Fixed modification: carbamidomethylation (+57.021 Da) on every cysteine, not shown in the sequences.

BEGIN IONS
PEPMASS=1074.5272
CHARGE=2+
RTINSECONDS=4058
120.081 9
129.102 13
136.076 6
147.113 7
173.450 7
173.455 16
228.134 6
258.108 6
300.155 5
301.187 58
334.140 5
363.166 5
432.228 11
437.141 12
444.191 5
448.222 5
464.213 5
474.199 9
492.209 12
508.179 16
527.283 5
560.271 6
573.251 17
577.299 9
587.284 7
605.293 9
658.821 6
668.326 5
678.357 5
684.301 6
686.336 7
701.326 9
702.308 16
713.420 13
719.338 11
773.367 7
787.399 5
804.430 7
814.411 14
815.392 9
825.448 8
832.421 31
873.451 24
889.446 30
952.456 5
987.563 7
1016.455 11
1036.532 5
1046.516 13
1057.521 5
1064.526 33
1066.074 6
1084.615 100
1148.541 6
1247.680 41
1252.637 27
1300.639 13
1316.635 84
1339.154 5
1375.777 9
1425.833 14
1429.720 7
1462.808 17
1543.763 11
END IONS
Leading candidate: TGFGEINLPAM[Oxidation]QPGSSIMPGK
Chance of being right: 70%
Lower-ranked matches: TGFGEINLPAMQPGSSIM[Oxidation]PGK (30%)
The peaks do not settle the modification site.
Precursor neutral mass: 2147.040 Da
Fragment assignments for the leading candidate:
147.113: y_1 +K
301.187: y_3 +PG
432.228: y_4 +M
873.451: y_9
1148.541: y_11 +M[Oxidation]Q
1316.635: y_13 +PA
658.821: y_13++
1429.720: y_14 +L
1543.763: y_15 +N
363.166: b_4
492.209: b_5 +E
605.293: b_6 +I
719.338: b_7 +N
832.421: b_8 +L
129.102: y_1-H2O
1252.637: y_13-CH4SO
474.199: b_5-H2O
587.284: b_6-H2O
701.326: b_7-H2O
702.308: b_7-NH3
814.411: b_8-H2O
815.392: b_8-NH3
464.213: a_5
577.299: a_6
804.430: a_8
300.155: internal GEI
334.140: internal FGE
444.191: internal PAM[Oxidation]Q
120.081: imm(F)
Likely also present: SVEQELSKYPPLVFAGEVR/2 at m/z 1074.57, with b_5 573.251, y_6 678.357, b_6 686.336, b_7 773.367, y_9 987.563, b_9 1064.526, y_10 1084.615, y_11 1247.680, y_12 1375.777, y_13 1462.808

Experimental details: Species in the dataset: Sulfurospirillum multivorans and Sulfurospirillum cavolei NBRC 109482. Conditions of this sample: material: cells; extract: crude extract, short SDS gel cleanup. Proteins were subjected to digestion with trypsin. Peptides were fragmented with HCD and the spectra were recorded on Orbitrap Fusion.